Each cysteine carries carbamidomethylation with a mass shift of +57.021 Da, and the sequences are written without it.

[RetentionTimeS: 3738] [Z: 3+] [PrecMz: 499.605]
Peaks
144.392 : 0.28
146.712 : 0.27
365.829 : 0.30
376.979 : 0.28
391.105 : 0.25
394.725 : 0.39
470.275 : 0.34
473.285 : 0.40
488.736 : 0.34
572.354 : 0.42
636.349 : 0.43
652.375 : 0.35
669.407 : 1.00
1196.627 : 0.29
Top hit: DVRVPCTPVARLN, probability 0.90
Chemical formula: C63H109N21O19S
Theoretical neutral mass: 1495.7929 Da
Backbone bonds with an ion: 4 of 12
Source protein: DDB1- and CUL4-associated factor 7 (LOC113497522, A0A7E5VX35)
Residues: 264-276
Species: Trichoplusia ni
Observed mass: 1495.793 Da
Specificity: one end was not made by the enzyme
Order not fixed by the main ion series: D1-V4, P5-T7, A10-N13
Fragment assignments: 473.285 y4; 572.354 y5 +V; 669.407 y6 +P; 470.275 b4; 652.375 y6-NH3

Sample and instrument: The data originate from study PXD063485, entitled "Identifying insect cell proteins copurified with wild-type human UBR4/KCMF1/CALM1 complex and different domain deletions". This one is from Trichoplusia ni. Experimental condition: strain: High Five cells; material: purified recombinant human UBR4/KCMF1/CALM1 complex with copurified insect proteins; extract: HisTrap affinity and size-exclusion purification. Digestion enzyme: Asp-N. Data were collected with HCD fragmentation on Orbitrap Exploris 480.